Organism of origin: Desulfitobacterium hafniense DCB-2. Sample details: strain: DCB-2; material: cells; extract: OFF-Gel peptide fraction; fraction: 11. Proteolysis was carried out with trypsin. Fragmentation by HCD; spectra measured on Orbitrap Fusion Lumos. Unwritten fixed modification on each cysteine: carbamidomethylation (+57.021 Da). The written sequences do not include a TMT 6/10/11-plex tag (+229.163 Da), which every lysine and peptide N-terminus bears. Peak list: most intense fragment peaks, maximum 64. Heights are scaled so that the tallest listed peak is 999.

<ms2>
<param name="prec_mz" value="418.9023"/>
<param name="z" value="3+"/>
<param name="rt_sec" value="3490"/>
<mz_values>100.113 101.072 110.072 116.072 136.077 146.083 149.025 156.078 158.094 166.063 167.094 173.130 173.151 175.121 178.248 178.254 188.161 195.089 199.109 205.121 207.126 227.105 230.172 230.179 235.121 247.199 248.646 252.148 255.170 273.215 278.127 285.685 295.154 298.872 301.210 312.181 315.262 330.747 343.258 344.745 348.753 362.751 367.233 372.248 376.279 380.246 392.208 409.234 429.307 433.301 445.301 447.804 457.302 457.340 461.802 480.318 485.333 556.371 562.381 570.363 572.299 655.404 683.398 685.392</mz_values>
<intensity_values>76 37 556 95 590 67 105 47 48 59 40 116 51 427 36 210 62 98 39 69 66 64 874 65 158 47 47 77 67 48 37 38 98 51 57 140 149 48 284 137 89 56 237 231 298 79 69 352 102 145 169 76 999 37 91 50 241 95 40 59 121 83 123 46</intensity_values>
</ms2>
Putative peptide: INPEYPHR (prob. 99%)
PTMs: only the fixed ones | Cleavages seen: 6 of 7 | Species: Desulfitobacterium hafniense | Order taken from the database: P3-E4
Fragment ions: 110.072 [immonium H]; 136.077 [immonium Y]; 158.094 [y(1)-NH3]; 175.121 [y(1)]; 199.109 [internal PE-CO]; 205.121 [y(3)++]; 207.126 [internal PH-CO]; 227.105 [internal PE]; 230.172 [cleaved tag]; 235.121 [internal PH]; 295.154 [y(2)-NH3]; 312.181 [y(2)]; 315.262 [a(1)]; 343.258 [b(1)]; 392.208 [y(3)-NH3]; 409.234 [y(3)]; 429.307 [a(2)]; 457.302 [b(2)]; 572.299 [y(4)]; 655.404 [a(4)]; 683.398 [b(4)]